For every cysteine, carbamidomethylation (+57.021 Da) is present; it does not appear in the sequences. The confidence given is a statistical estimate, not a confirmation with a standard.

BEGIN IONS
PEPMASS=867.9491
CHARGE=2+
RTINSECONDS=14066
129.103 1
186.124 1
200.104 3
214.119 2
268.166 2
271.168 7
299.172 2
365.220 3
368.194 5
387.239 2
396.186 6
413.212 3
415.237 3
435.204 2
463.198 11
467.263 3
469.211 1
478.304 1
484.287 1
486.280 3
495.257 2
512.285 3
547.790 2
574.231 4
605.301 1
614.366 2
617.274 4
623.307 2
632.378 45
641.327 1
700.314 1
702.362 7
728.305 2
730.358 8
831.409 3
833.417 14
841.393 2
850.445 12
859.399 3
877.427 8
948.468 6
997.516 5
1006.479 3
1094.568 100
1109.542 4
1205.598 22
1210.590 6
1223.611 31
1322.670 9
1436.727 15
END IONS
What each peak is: y3 (365.220); y4 (478.304); y6 (632.378); y7 (850.445); y8 (997.516); y9 (1094.568); y9++ (547.790); y10 (1223.611); y11 (1322.670); y12 (1436.727); b3 (200.104); b4 (299.172); b5 (413.212); b6 (512.285); b7 (641.327); y1-H2O (129.103); y7-NH3 (833.417); y10-H2O (1205.598); b5-NH3 (396.186); b6-NH3 (495.257); a6 (484.287); int(VN-CO) (186.124); int(VN) (214.119); int(PGL) (268.166); int(PGLF) (415.237); int(PFW(diox)) (463.198); int(PFW(diox)PG) (617.274); int(PFW(diox)PGL) (730.358)
Ranking:
  AAGVNVEPFW(diox)PGLFAK	good, 90%
Chemical formula: C83H119N19O22
Calculated monoisotopic mass: 1733.8777 Da
Share of listed intensity explained: 81%
Backbone bonds with an ion: 10 of 15
Measured neutral mass: 1733.884 Da
Residues whose order the peaks leave open: A1-G3, P11-G12, F14-K16

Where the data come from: Species in the dataset: Homo sapiens and Toxoplasma gondii RH. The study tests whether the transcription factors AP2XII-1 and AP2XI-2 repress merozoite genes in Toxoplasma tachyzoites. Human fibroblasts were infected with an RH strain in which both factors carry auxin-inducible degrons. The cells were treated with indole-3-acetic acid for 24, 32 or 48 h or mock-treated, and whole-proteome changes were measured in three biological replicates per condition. Sample details: strain: RH AP2XII-1 mAID / AP2XI-2 mAID; material: infected human foreskin fibroblast cells; genotype: AP2XII-1 and AP2XI-2 conditional double knockdown (auxin-inducible degron); treatment: indole-3-acetic acid (AP2 depletion); time: 48 h; medium: DMEM with 10% fetal bovine serum. The digesting enzyme was trypsin. The spectra were recorded on Q Exactive HF.